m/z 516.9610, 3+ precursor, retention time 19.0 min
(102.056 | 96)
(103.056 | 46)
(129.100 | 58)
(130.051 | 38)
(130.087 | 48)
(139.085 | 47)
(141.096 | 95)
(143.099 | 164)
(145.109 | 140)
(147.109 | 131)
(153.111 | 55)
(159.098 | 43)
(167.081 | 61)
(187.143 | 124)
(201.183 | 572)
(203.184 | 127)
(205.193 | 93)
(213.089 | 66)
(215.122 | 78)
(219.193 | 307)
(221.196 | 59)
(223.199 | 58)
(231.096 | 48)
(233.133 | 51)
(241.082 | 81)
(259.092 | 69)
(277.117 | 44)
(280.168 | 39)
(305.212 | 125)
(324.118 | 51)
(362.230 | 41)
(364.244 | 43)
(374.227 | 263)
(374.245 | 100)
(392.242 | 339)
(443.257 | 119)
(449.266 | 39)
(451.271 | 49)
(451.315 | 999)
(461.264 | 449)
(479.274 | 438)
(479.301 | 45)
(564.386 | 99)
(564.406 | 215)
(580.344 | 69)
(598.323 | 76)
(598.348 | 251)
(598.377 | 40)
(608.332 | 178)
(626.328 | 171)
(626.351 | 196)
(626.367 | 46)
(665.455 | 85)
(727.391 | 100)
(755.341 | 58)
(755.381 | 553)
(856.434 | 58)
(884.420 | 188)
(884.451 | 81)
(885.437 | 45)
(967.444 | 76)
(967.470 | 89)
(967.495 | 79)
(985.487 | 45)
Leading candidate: (itraq8)-SSFEETLK(itraq8)
Match probability: 0.99
PTMs: an iTRAQ 8-plex tag on the N-terminus and an iTRAQ 8-plex tag on K8
Molecular formula: C55[13C]14H113N15[15N]2O22
Theoretical neutral mass: 1547.8656 Da
Precursor mass error: -2.9 ppm
Bonds covered: 7 of 7
Species: Thermococcus eurythermalis
Measured neutral mass: 1547.861 Da
Residues the ladder does not order: none
Assignments:
- 102.056: imm(E)
- 213.089: int ET-18
- 231.096: int ET
- 241.082: int EE-18
- 259.092: int EE
- 277.117: int FE
- 305.212: cleaved tag
- 364.244: a1
- 392.242: b1
- 451.271: a2
- 451.315: y1
- 461.264: b2-18
- 479.274: b2
- 564.406: y2
- 598.348: a3
- 608.332: b3-18
- 626.351: b3
- 665.455: y3
- 727.391: a4
- 755.381: b4
- 856.434: a5
- 884.420: b5
- 885.437: b5 isotope
- 967.470: b6-18
- 985.487: b6

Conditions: The sample was sourced from Thermococcus eurythermalis. Digestion was done with trypsin. Mass spectrometer: TripleTOF 5600.